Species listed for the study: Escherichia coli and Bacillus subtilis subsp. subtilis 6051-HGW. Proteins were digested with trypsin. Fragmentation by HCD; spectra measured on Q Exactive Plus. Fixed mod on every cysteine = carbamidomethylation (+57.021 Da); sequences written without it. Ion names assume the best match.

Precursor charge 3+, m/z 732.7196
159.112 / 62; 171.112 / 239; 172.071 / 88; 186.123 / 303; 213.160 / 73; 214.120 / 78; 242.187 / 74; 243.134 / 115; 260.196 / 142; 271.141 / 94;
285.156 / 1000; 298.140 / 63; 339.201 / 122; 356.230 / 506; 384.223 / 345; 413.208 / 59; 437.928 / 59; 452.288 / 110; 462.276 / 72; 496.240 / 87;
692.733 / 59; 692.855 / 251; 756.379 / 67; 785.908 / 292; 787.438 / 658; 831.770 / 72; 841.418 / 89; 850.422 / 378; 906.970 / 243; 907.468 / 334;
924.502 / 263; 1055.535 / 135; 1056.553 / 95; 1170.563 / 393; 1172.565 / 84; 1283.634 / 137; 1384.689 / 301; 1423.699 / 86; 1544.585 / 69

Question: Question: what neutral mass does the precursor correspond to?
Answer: 2195.137 Da; that is (m/z − 1.00728) times 3.

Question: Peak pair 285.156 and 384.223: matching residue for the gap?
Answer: The residue mass of valine (V) is 99.068, which matches the gap of 99.067.

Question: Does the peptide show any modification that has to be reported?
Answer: No, none to report.

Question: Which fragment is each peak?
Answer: 171.112: b2, 172.071: internal GN, 186.123: internal NV-CO, 213.160: internal VL, 214.120: internal NV, 242.187: y2-H2O, 243.134: internal LE, 260.196: y2, 271.141: internal GNV, 285.156: b3, 356.230: a4, 384.223: b4, 462.276: y4, 692.855: y12 2+, 785.908: y14 2+, 787.438: y7, 841.418: y15-H2O 2+, 850.422: y15 2+, 906.970: y16 2+, 907.468: y8-NH3, 924.502: y8, 1055.535: y9, 1170.563: y10, 1283.634: y11, 1384.689: y12

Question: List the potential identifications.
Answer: LGNVLESVTLDMHPEVAMIK (secure)

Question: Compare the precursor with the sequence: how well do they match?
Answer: The calculated m/z comes out at 732.7183, for an error of +1.8 ppm.

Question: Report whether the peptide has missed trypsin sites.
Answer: None.

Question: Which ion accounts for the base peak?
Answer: Peak m/z 285.156 -> b3: the first 3 residues (LGN), charge 1+.